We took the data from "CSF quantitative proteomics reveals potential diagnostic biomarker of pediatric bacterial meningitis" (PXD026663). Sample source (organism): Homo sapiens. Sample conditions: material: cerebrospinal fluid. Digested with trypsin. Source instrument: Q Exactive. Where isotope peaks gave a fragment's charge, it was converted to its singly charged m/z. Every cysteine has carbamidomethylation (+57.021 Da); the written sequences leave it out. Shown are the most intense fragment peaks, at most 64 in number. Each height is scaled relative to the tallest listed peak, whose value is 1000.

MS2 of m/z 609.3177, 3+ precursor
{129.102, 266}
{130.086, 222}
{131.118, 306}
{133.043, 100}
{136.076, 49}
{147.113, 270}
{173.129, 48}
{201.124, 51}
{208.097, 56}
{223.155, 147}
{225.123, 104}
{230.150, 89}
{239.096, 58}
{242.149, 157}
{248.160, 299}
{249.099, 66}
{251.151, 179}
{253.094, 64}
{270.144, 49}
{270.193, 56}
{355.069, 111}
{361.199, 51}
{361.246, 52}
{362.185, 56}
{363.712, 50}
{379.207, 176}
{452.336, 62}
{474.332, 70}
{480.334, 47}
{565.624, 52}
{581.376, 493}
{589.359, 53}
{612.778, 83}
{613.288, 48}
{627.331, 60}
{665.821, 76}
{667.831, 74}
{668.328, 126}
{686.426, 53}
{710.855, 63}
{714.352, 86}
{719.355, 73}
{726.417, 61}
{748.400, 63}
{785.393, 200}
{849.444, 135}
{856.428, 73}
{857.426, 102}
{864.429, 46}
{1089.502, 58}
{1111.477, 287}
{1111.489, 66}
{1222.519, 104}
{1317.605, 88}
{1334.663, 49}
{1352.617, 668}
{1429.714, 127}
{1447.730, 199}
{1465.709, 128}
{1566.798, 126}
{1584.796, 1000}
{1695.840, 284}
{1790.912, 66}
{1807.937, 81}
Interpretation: unassigned
Measured neutral mass: 1824.931 Da